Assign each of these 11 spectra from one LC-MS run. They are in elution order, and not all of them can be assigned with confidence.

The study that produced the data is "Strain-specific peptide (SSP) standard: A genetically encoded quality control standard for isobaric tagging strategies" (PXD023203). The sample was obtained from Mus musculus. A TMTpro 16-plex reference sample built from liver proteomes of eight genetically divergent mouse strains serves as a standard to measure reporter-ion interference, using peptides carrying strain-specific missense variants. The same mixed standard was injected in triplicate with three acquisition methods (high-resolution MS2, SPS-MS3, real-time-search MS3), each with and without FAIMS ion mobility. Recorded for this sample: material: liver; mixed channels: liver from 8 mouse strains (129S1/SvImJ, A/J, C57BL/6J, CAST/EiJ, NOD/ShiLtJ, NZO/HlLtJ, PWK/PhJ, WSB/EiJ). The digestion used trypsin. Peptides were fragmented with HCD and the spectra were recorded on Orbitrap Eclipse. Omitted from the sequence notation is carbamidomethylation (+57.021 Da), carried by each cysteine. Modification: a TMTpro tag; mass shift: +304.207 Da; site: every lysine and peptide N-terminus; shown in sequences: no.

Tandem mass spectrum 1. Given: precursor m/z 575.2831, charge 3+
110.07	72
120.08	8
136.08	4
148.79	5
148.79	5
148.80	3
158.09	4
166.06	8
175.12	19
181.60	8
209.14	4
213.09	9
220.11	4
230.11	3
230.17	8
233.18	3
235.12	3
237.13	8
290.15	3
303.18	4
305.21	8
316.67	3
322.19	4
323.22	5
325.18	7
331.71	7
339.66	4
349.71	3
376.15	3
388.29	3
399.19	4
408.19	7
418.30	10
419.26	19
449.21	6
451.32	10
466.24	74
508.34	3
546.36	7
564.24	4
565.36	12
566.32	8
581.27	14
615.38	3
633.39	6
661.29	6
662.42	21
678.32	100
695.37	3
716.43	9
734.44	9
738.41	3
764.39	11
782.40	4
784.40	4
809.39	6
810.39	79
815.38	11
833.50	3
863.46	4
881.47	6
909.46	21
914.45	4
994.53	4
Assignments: y1 +R at 175.12, y3 +GA at 303.18, y4 +Y at 466.24, y5 +D at 581.27, y6 +P at 678.32, y6++ at 339.66, y7 +H at 815.38, y7++ at 408.19, y8 +V at 914.45, b1 +N at 419.26, b2 +F at 566.32, b3 +T[+27.9949] at 695.37, b4 +D at 810.39, b5 +V at 909.46, y1-NH3 at 158.09, y4-NH3 at 449.21, y5-NH3 at 564.24, y6-NH3 at 661.29, y7-H2O++ at 399.19, a4 at 782.40, a5 at 881.47, internal-VH-CO at 209.14, internal-PD at 213.09, internal-HP at 235.12, internal-VH at 237.13, internal-PDY at 376.15, Imm-H at 110.07, Imm-F at 120.08, Imm-Y at 136.08, whole tag at 305.21
Top candidate: NFT[+27.9949]DVHPDYGAR [probable, 90%]
PTMs: formylation on T3; Elemental formula: C70[13C]7H111N19[15N]2O24; Monoisotopic mass: 1722.8286 Da; Bond coverage: 10 of 11; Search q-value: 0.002; Protein's organism: Mus musculus

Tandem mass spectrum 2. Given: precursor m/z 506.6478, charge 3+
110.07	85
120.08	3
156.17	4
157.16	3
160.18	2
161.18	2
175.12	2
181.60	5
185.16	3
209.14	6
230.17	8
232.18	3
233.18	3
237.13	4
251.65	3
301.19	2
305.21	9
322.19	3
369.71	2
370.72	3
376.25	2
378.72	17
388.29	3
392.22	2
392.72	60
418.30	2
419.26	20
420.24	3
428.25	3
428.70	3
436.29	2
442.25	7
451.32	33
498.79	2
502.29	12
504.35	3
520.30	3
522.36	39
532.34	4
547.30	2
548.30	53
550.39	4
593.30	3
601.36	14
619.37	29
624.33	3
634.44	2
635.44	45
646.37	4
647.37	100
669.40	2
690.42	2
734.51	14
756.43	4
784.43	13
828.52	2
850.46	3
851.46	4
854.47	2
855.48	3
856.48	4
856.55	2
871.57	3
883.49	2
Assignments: y1 +K at 451.32, y2 +A at 522.36, y3 +L at 635.44, y4 +V at 734.51, y5 +H at 871.57, y5++ at 436.29, b1 +N at 419.26, b2 +T[+27.9949] at 548.30, b3 +V at 647.37, b4 +H at 784.43, b4++ at 392.72, b5 +V at 883.49, b5++ at 442.25, b6++ +L at 498.79, y2-H2O at 504.35, a2 at 520.30, a3 at 619.37, a4 at 756.43, internal-VH-CO at 209.14, internal-VH at 237.13, Imm-H at 110.07, whole tag at 305.21
Top candidate: NT[+27.9949]VHVLAK [favoured, 80%] / something unlisted [outside chance, 20%]

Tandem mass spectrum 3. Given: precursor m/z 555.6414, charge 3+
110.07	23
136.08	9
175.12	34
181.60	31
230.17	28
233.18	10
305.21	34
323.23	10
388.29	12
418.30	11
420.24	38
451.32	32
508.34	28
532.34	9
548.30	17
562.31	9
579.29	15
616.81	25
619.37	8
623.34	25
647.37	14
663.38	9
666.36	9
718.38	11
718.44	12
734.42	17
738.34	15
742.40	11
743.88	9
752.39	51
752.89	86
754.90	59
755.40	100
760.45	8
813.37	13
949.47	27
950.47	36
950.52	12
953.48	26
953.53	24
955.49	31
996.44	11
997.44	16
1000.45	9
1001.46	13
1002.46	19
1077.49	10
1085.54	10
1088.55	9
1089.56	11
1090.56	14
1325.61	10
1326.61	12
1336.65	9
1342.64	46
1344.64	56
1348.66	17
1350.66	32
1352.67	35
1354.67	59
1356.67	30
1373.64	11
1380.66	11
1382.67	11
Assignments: y1 +K at 451.32, y2 +G at 508.34, y4 +PD[+21.9819] at 742.40, y8++ at 623.34, b1 +D at 420.24, b2 +Q at 548.30, b3 +V at 647.37, b4 +I at 760.45, a3 at 619.37, Imm-Y at 136.08, whole tag at 305.21
Top candidate: DQVIYPDGK and a sodium ion in place of a proton (+21.982 Da), position not fixed by the fragments [uncertain, 40%] / something unlisted [uncertain, 60%]

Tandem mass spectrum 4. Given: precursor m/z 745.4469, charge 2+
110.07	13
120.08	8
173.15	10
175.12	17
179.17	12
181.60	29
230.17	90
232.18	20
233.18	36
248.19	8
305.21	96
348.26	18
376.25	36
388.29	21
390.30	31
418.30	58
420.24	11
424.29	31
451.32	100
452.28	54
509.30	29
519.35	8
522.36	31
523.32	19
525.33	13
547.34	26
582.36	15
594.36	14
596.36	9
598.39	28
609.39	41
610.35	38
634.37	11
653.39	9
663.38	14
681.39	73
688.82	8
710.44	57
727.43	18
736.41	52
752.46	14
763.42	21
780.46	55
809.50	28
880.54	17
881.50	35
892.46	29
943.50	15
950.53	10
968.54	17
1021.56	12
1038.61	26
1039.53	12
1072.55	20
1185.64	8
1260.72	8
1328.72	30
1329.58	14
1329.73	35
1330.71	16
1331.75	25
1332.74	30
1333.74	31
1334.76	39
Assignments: y1 +K at 451.32, y2 +A at 522.36, y3 +S at 609.39, y4 +T at 710.44, y5 +V at 809.50, y6 +A at 880.54, y8 +GT at 1038.61, b1 +F at 452.28, b2 +G at 509.30, b3 +T at 610.35, b4 +A at 681.39, b5 +V at 780.46, b6 +T at 881.50, b7 +S at 968.54, b4-H2O at 663.38, b7-H2O at 950.53, b8-H2O at 1021.56, a1 at 424.29, a3 at 582.36, a4 at 653.39, a5 at 752.46, Imm-F at 120.08, whole tag at 305.21
Top candidate: FGTAVTSAK [secure, 99%]
PTMs: only the fixed ones; Elemental formula: C55[13C]14H114N12[15N]4O19; Monoisotopic mass: 1488.8797 Da; Bond coverage: 8 of 8; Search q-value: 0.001; Protein's organism: Mus musculus

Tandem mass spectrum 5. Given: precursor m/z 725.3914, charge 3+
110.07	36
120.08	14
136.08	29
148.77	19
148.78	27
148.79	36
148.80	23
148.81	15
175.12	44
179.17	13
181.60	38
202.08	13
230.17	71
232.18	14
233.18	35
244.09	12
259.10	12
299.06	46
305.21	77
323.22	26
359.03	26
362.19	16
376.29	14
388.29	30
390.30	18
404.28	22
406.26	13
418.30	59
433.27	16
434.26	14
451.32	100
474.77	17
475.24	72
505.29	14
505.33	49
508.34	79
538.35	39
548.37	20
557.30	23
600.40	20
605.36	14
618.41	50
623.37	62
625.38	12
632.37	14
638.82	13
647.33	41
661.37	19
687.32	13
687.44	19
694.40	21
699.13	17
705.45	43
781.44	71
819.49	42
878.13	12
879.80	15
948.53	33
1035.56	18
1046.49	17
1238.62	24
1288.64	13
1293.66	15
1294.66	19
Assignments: y1 +K at 451.32, y2 +G at 508.34, y3 +N[+0.9840] at 623.37, y4 +A at 694.40, y5 +S at 781.44, b1 +I at 418.30, b2 +S at 505.33, b3 +L at 618.41, b4 +S at 705.45, b5 +N at 819.49, b6 +E at 948.53, b7 +S at 1035.56, b10 +SNG at 1293.66, y3-H2O at 605.36, b3-H2O at 600.40, b4-H2O at 687.44, a1 at 390.30, internal-AN[+0.9840]G at 244.09, internal-SNG at 259.10, whole tag at 305.21, b10 isotope at 1294.66
Top candidate: ISLSNESSNGVSAN[+0.9840]GK via the M+1 peak [probable, 90%]
PTMs: deamidation on N14; Elemental formula: C78[13C]14H155N21[15N]4O34; Monoisotopic mass: 2172.1519 Da; Bond coverage: 13 of 15; Protein's organism: Mus musculus

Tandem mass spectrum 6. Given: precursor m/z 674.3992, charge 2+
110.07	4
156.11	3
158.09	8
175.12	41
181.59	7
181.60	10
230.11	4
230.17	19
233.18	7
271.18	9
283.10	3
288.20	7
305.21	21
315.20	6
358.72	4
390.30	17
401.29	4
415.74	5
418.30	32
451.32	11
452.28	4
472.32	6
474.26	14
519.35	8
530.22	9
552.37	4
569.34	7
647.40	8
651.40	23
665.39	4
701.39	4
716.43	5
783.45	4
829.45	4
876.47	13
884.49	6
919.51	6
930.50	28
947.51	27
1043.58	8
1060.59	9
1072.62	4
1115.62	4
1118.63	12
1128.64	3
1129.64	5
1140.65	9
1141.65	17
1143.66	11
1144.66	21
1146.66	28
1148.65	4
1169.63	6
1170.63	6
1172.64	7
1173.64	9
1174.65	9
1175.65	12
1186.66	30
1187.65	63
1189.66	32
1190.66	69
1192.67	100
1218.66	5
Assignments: y1 +R at 175.12, y2 +L at 288.20, y3 +I at 401.29, y4 +A at 472.32, y6 +S[+27.9949]N at 701.39, y7 +Q at 829.45, y8 +T at 930.50, b1 +I at 418.30, b2 +T at 519.35, b3 +Q at 647.40, b5 +S[+27.9949]N at 876.47, b6 +A at 947.51, b7 +I at 1060.59, y1-NH3 at 158.09, y2-NH3 at 271.18, y5-NH3 at 569.34, a1 at 390.30, a6 at 919.51, parent-H2O++ at 665.39, whole tag at 305.21
Top candidate: ITQS[+27.9949]NAILR [probable, 90%]
PTMs: formylation on S4; Elemental formula: C52[13C]7H103N15[15N]2O18; Monoisotopic mass: 1346.7843 Da; Bond coverage: 7 of 8; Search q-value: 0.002

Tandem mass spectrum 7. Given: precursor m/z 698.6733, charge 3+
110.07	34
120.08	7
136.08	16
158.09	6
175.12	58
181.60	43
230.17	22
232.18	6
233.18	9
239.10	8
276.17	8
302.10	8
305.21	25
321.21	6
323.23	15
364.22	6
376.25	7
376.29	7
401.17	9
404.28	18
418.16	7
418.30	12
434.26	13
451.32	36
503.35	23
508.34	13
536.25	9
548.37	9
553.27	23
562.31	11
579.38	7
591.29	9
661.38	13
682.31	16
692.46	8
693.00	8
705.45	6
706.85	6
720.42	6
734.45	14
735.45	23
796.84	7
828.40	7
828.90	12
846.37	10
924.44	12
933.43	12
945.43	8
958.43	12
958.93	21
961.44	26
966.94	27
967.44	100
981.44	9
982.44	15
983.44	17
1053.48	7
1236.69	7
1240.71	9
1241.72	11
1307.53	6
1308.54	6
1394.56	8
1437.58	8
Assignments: y1 +R at 175.12, y2 +T at 276.17, y4 +NY at 553.27, y5 +E at 682.31, y7 +LE at 924.44, y8 +E at 1053.48, b1 +V at 404.28, b2 +V at 503.35, b4++ +HS at 364.22, b9++ at 706.85, b11++ +EN at 828.40, y1-NH3 at 158.09, y4-NH3 at 536.25, y11-NH3 at 1437.58, a1 at 376.29, parent-NH3+++ at 693.00, Imm-H at 110.07, Imm-Y at 136.08, whole tag at 305.21, b11++ isotope at 828.90
Top candidate: VVHSYEELEENYTR with a sodium ion in place of a proton (+21.982 Da) (unlocalised) [probable, 90%]

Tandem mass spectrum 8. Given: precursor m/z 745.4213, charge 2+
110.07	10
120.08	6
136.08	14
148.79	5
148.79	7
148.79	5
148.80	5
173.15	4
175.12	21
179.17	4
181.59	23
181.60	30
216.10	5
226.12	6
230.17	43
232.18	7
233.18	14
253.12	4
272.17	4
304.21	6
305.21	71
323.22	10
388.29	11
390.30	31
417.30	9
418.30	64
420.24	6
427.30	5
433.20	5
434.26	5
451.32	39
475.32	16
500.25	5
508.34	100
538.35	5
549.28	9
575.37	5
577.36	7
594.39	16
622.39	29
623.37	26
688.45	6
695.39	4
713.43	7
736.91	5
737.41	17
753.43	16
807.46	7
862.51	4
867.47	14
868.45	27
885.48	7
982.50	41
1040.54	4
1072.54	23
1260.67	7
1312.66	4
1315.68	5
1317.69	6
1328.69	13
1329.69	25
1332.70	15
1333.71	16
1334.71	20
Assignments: y1 +K at 451.32, y2 +G at 508.34, y3 +N[+0.9840] at 623.37, y4 +N at 737.41, y5 +M at 868.45, y7 +GF at 1072.54, b1 +I at 418.30, b2 +G at 475.32, b3 +F at 622.39, b4 +M at 753.43, b5 +N at 867.47, b6 +N[+0.9840] at 982.50, a1 at 390.30, a3 at 594.39, parent-NH3++ at 736.91, Imm-F at 120.08, whole tag at 305.21
Top candidate: IGFMNN[+0.9840]GK [secure, 99%]
PTMs: deamidation on N6; Elemental formula: C54[13C]14H110N12[15N]4O18S; Monoisotopic mass: 1488.8256 Da; Bond coverage: 7 of 7; Protein's organism: Mus musculus

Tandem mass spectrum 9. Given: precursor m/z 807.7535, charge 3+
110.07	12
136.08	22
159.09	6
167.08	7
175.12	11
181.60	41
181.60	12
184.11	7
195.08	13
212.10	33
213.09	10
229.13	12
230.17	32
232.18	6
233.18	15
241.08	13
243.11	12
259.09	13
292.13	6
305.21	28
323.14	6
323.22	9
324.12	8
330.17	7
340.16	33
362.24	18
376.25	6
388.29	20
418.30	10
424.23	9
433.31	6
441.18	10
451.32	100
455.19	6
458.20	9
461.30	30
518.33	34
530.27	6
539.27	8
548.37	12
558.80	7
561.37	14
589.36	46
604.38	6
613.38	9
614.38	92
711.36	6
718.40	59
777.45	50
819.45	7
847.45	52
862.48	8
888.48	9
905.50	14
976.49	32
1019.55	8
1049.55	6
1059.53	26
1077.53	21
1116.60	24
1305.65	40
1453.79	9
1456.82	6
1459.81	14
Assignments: y1 +K at 451.32, y2 +Y at 614.38, y3 +Y at 777.45, y4 +Q at 905.50, y5 +N at 1019.55, y6 +P at 1116.60, y6++ at 558.80, b1 +G at 362.24, b2 +V at 461.30, b3 +G at 518.33, b4 +A at 589.36, b5 +E at 718.40, b6 +E at 847.45, b7 +E at 976.49, b8 +T at 1077.53, b10 +LD at 1305.65, y4-NH3 at 888.48, b8-H2O at 1059.53, a2 at 433.31, a4 at 561.37, a6 at 819.45, internal-PN-CO at 184.11, internal-PN at 212.10, internal-DP at 213.09, internal-EE-H2O at 241.08, internal-NQ at 243.11, internal-EE at 259.09, internal-QY at 292.13, internal-TLD at 330.17, internal-PNQ at 340.16, internal-DPNQ at 455.19, Imm-Y at 136.08, whole tag at 305.21
Top candidate: GVGAEEETLDPNQYYK [secure, 99%]
PTMs: only the fixed ones; Elemental formula: C95[13C]14H167N21[15N]4O36; Monoisotopic mass: 2420.2357 Da; Bond coverage: 14 of 15; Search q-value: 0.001; Protein's organism: Mus musculus

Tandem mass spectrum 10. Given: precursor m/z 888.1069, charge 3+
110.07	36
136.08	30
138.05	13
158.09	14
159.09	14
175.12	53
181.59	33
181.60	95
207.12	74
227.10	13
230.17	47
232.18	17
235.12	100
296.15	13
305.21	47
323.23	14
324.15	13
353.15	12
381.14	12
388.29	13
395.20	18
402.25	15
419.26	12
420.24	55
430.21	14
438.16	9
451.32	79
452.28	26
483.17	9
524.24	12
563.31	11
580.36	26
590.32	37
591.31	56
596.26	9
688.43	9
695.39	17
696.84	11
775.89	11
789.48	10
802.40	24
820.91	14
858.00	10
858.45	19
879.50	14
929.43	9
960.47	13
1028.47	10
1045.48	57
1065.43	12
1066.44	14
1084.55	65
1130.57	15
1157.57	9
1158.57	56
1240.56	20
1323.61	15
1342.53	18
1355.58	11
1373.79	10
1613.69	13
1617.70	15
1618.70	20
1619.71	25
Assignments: y1 +K at 451.32, y2 +E at 580.36, y3 +D at 695.39, y4 +Y at 858.45, y6 +PE at 1084.55, b1 +N[+0.9840] at 420.24, b3 +GN at 591.31, b5 +PN at 802.40, b8 +GEG at 1045.48, b9 +L at 1158.57, b11++ +PH at 696.84, b8-NH3 at 1028.47, a3 at 563.31, a9 at 1130.57, Imm-H at 110.07, Imm-Y at 136.08, Imm-W at 159.09, whole tag at 305.21
Top candidate: N[+0.9840]GNPNGEGLPHWPEYDEK [favoured, 70%] / NGNPN[+0.9840]GEGLPHWPEYDEK [outside chance, 20%] / NGN[+0.9840]PNGEGLPHWPEYDEK [outside chance, 10%]
Protein's organism: Mus musculus

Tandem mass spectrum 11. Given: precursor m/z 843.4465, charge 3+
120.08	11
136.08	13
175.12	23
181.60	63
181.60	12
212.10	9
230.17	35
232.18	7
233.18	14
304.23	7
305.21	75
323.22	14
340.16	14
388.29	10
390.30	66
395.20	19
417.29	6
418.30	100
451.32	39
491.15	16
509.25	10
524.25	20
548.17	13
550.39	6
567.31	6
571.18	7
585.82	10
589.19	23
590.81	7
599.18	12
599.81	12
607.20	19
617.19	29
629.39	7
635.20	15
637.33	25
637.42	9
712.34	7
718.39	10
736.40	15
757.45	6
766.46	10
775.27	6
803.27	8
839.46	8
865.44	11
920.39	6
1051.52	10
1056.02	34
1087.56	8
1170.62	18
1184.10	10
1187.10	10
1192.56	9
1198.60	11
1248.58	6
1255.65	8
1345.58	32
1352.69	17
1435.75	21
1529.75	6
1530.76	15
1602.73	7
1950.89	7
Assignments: y1 +K at 451.32, y2 +V at 550.39, y3 +S at 637.42, y4 +E at 766.46, y7 +PSD[+21.9819] at 1087.56, y9 +PA at 1255.65, y10 +P at 1352.69, y17++ at 1056.02, b1 +I at 418.30, b3 +PN at 629.39, b4 +Q at 757.45, a1 at 390.30, internal-PNQ at 340.16, Imm-F at 120.08, whole tag at 305.21
Top candidate: IPNQFQGSPPAPSDESVK with a sodium ion in place of a proton (+21.982 Da); the site is not settled [probable, 90%]
Protein's organism: Mus musculus